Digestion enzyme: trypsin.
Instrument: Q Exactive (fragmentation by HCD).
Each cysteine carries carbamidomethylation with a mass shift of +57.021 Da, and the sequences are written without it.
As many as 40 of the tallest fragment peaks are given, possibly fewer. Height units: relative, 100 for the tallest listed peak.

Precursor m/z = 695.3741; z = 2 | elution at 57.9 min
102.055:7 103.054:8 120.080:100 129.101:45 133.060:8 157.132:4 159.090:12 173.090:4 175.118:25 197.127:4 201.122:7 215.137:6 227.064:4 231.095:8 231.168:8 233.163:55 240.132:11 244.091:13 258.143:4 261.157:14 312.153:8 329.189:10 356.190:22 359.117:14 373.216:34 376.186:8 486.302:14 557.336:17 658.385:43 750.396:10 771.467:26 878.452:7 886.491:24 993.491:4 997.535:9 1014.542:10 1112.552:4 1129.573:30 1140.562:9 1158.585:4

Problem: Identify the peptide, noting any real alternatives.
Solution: FLDQDITALPTR (confidence 90%)

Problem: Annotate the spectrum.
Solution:
| m/z | ion |
|---|---|
| 175.118 | y1 |
| 373.216 | y3 |
| 486.302 | y4 |
| 557.336 | y5 |
| 658.385 | y6 |
| 771.467 | y7 |
| 886.491 | y8 |
| 1014.542 | y9 |
| 1129.573 | y10 |
| 261.157 | b2 |
| 376.186 | b3 |
| 356.190 | y3-NH3 |
| 997.535 | y9-NH3 |
| 1112.552 | y10-NH3 |
| 233.163 | a2 |
| 173.090 | internal TA |
| 197.127 | internal IT-H2O |
| 215.137 | internal IT |
| 244.091 | internal DQ |
| 359.117 | internal DQD |
| 120.080 | immonium F |

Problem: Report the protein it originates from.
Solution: Sugar ABC transporter ATP-binding protein (SCO4886, Q9AK40), residues 312 to 323.

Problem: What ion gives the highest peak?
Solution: m/z 120.080, ion immonium F, the immonium ion of phenylalanine.

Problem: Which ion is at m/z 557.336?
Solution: That's y5 at m/z 557.336, in other words the last 5 residues (ALPTR), charge 1+.

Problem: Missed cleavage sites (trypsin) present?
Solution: No missed cleavages.